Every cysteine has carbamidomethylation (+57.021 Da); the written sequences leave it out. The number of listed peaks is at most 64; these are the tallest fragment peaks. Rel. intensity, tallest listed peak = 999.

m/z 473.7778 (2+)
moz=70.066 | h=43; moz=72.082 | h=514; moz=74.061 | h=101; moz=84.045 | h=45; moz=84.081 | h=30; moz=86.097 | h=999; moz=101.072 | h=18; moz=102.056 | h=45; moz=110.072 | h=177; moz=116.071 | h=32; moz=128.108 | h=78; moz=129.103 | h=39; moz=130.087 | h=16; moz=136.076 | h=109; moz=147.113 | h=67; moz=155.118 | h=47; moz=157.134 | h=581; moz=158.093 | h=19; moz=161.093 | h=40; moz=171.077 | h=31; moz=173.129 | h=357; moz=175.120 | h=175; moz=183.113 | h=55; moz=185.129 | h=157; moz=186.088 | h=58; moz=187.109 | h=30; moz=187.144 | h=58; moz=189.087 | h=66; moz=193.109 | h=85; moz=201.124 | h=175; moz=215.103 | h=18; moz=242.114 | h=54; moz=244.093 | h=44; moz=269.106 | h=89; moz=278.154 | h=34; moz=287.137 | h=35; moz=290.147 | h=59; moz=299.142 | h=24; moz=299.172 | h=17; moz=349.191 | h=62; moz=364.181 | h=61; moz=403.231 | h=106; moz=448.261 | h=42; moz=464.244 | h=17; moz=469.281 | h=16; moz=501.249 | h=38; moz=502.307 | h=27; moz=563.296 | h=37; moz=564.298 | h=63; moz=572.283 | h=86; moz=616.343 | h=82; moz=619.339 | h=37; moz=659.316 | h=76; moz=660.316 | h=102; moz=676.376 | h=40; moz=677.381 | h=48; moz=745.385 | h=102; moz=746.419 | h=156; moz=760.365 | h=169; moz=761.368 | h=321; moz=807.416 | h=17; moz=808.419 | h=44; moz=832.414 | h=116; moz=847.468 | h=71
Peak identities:
* 147.113 = y(1)+ +K
* 278.154 = y(2)+ +M
* 349.191 = y(3)+ +A
* 448.261 = y(4)+ +V
* 746.419 = y(7)+ +GQI
* 847.468 = y(8)+ +T
* 201.124 = b(2)+ +VT
* 129.103 = y(1)-H2O+
* 130.087 = y(1)-NH3+
* 183.113 = b(2)-H2O+
* 173.129 = a(2)+
* 287.137 = internal TGQ
* 299.172 = internal GQI
* 72.082 = V immonium
* 74.061 = T immonium
* 84.045 = Q-NH3 immonium
* 84.081 = K-NH3 immonium
* 86.097 = L/I immonium
* 101.072 = Q immonium
Peptide call: VTGQIVAMK (99%)
Modified residues: none; Molecular formula: C41H75N11O12S; Calculated mass: 945.5317 Da; Precursor error: +9.8 ppm; Matched intensity: 43%; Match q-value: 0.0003; Protein: Cyclin-dependent kinase 1 (Cdk1, P11440); Taxon: Mus musculus; Measured neutral mass: 945.541 Da

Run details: Organism: Mus musculus. The digestion used trypsin. Fragmentation was carried out by HCD, with Q Exactive as the instrument.